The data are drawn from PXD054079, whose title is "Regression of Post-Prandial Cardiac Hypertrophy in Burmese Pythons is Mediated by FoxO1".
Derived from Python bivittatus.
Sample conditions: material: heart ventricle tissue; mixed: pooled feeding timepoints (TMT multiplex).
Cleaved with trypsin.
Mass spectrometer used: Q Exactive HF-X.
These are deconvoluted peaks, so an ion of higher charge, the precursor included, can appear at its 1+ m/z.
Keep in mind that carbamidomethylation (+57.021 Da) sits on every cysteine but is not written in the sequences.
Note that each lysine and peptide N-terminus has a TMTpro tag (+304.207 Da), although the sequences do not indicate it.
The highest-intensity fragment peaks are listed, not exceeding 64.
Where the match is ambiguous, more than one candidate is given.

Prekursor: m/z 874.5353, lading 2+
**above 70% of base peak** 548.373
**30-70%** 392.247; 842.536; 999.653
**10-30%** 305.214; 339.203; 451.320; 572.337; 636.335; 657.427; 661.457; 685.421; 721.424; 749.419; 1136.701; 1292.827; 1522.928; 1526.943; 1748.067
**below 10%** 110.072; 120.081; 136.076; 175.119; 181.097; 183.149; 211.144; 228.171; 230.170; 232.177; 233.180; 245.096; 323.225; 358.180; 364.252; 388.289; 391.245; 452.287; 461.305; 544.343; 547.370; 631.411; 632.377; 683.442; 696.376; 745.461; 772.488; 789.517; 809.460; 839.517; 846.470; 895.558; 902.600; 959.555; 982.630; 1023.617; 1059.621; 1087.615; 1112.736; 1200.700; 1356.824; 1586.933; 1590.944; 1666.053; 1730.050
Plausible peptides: {"SPM(ox)IPLQLPK": "99%"}
Chemical formula: C68[13C]14H140N14[15N]4O20S
Share of listed intensity explained: 81%
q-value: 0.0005
Neutral mass: 1747.056 Da
Residues the ladder does not order: P2-M3
Annotation:
451.320 → y1
548.373 → y2
661.457 → y3
789.517 → y4
902.600 → y5
999.653 → y6
1112.736 → y7
1356.824 → y9
392.247 → b1
636.335 → b3
749.419 → b4
846.470 → b5
959.555 → b6
1087.615 → b7
1200.700 → b8
772.488 → y4-NH3
982.630 → y6-NH3
1292.827 → y9-CH4SO
572.337 → b3-CH4SO
685.421 → b4-CH4SO
895.558 → b6-CH4SO
1023.617 → b7-CH4SO
1136.701 → b8-CH4SO
364.252 → a1
461.305 → a2
721.424 → a4
1059.621 → a7
842.536 → prec-CH4SO++
1748.067 → prec
183.149 → internal IP-CO
211.144 → internal IP
245.096 → internal PM(ox)
339.203 → internal PLQ
358.180 → internal PM(ox)I
452.287 → internal IPLQ
696.376 → internal PM(ox)IPLQ
305.214 → intact tag